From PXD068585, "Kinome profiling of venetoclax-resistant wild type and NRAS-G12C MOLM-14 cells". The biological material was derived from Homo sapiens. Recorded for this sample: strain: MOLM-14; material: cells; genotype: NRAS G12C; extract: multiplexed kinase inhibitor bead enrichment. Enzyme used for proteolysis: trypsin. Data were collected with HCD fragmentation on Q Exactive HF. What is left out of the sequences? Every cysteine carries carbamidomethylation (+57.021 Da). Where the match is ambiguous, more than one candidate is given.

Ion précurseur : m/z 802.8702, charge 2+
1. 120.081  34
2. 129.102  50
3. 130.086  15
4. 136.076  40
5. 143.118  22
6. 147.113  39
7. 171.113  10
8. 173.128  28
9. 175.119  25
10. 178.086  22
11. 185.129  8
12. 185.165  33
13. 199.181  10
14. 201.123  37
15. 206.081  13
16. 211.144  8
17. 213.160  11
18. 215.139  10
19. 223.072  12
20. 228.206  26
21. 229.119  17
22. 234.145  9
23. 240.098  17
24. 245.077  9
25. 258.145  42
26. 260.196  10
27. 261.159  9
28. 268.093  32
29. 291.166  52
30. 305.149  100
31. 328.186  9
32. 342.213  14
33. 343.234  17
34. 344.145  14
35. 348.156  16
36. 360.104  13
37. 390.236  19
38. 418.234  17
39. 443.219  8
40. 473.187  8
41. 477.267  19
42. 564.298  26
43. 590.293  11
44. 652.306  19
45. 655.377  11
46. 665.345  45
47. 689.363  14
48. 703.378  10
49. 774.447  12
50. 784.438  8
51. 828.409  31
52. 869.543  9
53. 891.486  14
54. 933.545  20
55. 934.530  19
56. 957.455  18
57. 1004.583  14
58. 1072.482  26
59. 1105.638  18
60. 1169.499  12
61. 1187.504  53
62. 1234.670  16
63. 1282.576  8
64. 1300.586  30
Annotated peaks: 147.113 [y1+ +K] | 234.145 [y2+ +S] | 291.166 [y3+ +G] | 390.236 [y4+ +V] | 477.267 [y5+ +S] | 564.298 [y6+ +S] | 665.345 [y7+ +T] | 828.409 [y8+ +Y] | 957.455 [y9+ +E] | 1072.482 [y10+ +D] | 1187.504 [y11+ +D] | 1300.586 [y12+ +L] | 206.081 [b1+ +(+42.01)-Y] | 305.149 [b2+ +V] | 418.234 [b3+ +L] | 129.102 [y1-H2O+] | 130.086 [y1-NH3+] | 1169.499 [y11-H2O+] | 1282.576 [y12-H2O+] | 178.086 [a1+] | 185.165 [internal VL-CO] | 201.123 [internal LD-CO] | 213.160 [internal VL] | 229.119 [internal LD] | 245.077 [internal DE] | 328.186 [internal VLD] | 344.145 [internal LDD] | 360.104 [internal DDE] | 473.187 [internal LDDE] | 136.076 [Imm-Y]
Proposed peptides: {"(+42.01)-YVLDDEYTSSVGSK": "very likely"}
Mass error: +0.3 ppm; Explained intensity: 59%; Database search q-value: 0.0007; Protein match: Tyrosine-protein kinase BTK (BTK, Q06187); Observed mass: 1603.726 Da; Order not fixed by the main ion series: none